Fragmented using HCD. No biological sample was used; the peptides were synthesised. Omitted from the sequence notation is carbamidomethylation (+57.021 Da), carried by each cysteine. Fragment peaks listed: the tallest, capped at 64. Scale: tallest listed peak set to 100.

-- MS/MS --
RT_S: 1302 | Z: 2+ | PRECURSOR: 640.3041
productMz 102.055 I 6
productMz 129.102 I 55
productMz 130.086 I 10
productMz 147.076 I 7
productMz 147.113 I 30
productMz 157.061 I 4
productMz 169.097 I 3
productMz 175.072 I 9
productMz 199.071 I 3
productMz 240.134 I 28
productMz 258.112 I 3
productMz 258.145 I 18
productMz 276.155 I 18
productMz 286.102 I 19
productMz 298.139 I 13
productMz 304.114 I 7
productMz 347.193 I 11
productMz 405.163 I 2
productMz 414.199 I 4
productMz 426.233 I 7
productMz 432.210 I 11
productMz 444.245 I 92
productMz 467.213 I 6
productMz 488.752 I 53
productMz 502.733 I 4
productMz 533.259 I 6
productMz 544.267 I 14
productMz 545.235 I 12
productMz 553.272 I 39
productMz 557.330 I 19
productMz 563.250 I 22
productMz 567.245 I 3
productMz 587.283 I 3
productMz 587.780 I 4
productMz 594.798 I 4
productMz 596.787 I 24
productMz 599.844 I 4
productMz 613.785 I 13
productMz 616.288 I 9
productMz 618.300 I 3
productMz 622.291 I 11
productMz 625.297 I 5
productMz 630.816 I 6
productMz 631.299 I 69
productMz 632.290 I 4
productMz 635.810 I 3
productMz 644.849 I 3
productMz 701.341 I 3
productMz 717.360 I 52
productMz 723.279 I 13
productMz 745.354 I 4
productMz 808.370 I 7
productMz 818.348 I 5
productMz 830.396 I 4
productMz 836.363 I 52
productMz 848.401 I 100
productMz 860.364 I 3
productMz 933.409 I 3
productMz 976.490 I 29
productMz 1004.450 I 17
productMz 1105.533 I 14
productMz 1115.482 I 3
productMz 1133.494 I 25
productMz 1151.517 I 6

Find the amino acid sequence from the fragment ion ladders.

Since the precursor at m/z 640.3041 has charge 2+, its neutral mass is 1278.594 Da.

y series read C-terminus first; origin at water plus a proton (19.018):
y1 147.113: +128.095 = K
y2 276.155: +129.042 = E
y3 347.193: +71.038 = A
y4 444.245: +97.052 = P
y5 557.330: +113.085 = L/I
y6 717.360: +160.030 = C(+57.02)
y7 848.401: +131.041 = M
y8 976.490: +128.089 = K
y9 1105.533: +129.043 = E
From the last y ion to the whole peptide (MH+): 174.07 = a gap consistent with S + S

b ions, from the N-terminus, starting at a proton (1.007):
b2 175.072: +174.065 = a gap consistent with S + S
b3 304.114: +129.042 = E
b4 432.210: +128.096 = K
b5 563.250: +131.040 = M
b6 723.279: +160.029 = C(+57.02)
b7 836.363: +113.084 = L/I
b8 933.409: +97.046 = P
b9 1004.450: +71.041 = A
b10 1133.494: +129.044 = E
Step from the final b ion to the whole peptide (MH+ - H2O): 128.10 = K

The steps fix <174.065>EKMCLPAEK, where a mass stands for residues that they leave open. Leu and Ile weigh the same, so both are written L.

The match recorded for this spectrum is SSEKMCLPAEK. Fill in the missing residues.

SS accounts for the 174.065 gap (calc. 174.064).
Total: 1278.595 Da calculated, 1278.594 Da from the precursor.

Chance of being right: 0.99
Assigned peaks: 102.055 [imm. E], 129.102 [y(1)-18], 130.086 [y(1)-17], 147.076 [a(2)], 147.113 [y(1)], 157.061 [b(2)-18], 169.097 [internal PA], 175.072 [b(2)], 258.145 [y(2)-18], 276.155 [y(2)], 286.102 [b(3)-18], 298.139 [internal PAE], 304.114 [b(3)], 347.193 [y(3)], 405.163 [internal MCL], 414.199 [b(4)-18], 426.233 [y(4)-18], 432.210 [b(4)], 444.245 [y(4)], 467.213 [b(8)(2+)], 488.752 [y(8)(2+)], 502.733 [b(9)(2+)], 533.259 [internal KMCL], 544.267 [y(9)-18(2+)], 545.235 [b(5)-18], 553.272 [y(9)(2+)], 557.330 [y(5)], 563.250 [b(5)], 587.780 [y(10)-18(2+)], 596.787 [y(10)(2+)], 631.299 [parent-18(2+)], 717.360 [y(6)], 723.279 [b(6)], 808.370 [a(7)], 818.348 [b(7)-18], 830.396 [y(7)-18], 836.363 [b(7)], 848.401 [y(7)], 933.409 [b(8)], 976.490 [y(8)], 1004.450 [b(9)], 1105.533 [y(9)], 1115.482 [b(10)-18], 1133.494 [b(10)]